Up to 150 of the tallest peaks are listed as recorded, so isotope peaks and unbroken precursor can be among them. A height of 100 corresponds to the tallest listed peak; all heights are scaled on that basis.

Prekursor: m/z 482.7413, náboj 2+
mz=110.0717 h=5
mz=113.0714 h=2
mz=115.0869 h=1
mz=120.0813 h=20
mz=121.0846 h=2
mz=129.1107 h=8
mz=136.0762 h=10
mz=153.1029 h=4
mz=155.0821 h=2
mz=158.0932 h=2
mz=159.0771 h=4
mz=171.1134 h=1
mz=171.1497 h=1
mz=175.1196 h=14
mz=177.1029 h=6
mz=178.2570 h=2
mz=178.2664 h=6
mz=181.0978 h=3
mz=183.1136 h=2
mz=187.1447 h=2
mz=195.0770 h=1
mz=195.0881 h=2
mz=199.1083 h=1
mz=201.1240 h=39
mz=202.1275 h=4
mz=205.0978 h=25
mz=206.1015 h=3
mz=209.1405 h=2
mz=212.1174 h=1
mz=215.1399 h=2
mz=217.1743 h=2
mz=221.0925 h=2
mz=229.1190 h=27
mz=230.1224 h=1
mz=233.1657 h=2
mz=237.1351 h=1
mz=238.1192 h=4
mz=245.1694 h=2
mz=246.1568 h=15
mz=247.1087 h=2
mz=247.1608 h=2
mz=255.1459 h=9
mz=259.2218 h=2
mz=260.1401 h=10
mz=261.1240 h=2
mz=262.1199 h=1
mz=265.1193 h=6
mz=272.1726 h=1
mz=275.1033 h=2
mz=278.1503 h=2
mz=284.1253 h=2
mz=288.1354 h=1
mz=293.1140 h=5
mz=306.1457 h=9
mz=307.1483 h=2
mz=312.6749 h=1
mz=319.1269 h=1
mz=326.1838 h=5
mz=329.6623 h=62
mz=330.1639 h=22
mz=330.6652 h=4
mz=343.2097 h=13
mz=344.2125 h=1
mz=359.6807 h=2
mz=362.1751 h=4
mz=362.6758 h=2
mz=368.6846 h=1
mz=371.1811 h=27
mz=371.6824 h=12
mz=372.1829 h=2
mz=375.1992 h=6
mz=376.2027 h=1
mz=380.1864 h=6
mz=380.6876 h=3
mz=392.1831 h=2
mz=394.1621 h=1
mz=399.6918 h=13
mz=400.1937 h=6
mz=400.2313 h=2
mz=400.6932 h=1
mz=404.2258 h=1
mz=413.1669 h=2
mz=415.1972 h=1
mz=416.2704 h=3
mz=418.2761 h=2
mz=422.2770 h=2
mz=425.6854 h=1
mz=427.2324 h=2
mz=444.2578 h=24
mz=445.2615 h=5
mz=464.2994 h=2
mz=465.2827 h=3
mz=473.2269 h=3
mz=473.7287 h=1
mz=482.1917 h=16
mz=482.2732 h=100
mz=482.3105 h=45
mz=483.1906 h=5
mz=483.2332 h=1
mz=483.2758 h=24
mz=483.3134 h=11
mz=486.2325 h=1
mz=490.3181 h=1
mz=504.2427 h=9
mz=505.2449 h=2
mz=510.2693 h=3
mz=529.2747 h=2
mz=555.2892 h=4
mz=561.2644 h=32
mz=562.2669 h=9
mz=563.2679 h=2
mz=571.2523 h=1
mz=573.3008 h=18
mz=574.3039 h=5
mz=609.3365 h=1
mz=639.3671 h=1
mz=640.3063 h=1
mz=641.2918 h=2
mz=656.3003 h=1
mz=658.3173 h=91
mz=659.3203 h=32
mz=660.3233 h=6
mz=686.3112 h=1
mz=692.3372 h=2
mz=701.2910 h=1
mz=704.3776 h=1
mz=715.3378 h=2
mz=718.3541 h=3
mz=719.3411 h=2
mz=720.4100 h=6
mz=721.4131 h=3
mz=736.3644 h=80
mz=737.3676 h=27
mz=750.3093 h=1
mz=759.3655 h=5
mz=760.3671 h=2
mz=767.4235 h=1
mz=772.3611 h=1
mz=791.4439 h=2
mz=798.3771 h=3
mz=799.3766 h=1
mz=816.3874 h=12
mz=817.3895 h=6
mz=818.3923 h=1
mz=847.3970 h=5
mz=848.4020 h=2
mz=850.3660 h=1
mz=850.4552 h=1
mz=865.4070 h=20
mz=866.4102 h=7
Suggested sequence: VEYETPAR
Match probability: 99%
Modifications: none | Monoisotopic mass: 963.4662 Da | Error: +2.0 ppm | Matched intensity: 29% | Cleavages seen: 7 of 7 | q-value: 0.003 | Observed mass: 963.468 Da
Annotation: 175.1196 = y_1; 246.1568 = y_2; 343.2097 = y_3; 444.2578 = y_4; 573.3008 = y_5; 736.3644 = y_6; 368.6846 = y_6^2+; 865.4070 = y_7; 229.1190 = b_2; 392.1831 = b_3; 158.0932 = y_1-NH3; 326.1838 = y_3-NH3; 427.2324 = y_4-NH3; 555.2892 = y_5-H2O; 278.1503 = y_5-H2O^2+; 718.3541 = y_6-H2O; 719.3411 = y_6-NH3; 359.6807 = y_6-H2O^2+; 847.3970 = y_7-H2O; 772.3611 = b_7-H2O; 201.1240 = a_2; 394.1621 = internal YET; 136.0762 = imm(Y); 202.1275 = a_2 M+1; 230.1224 = b_2 M+1; 247.1608 = y_2 M+1; 344.2125 = y_3 M+1; 445.2615 = y_4 M+1; 574.3039 = y_5 M+1; 737.3676 = y_6 M+1; 848.4020 = y_7-H2O M+1; 866.4102 = y_7 M+1

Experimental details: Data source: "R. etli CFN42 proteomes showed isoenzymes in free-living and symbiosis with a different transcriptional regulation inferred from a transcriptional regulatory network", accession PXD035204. Source organism: Rhizobium etli CFN 42. Conditions of this sample: strain: CFN42; material: free-living cells; setting: free-living culture; time: 6 h growth; medium: minimal medium with ammonium chloride and succinate. The proteins were cleaved with trypsin. The mass spectrometer used was LTQ, with HCD as the fragmentation method.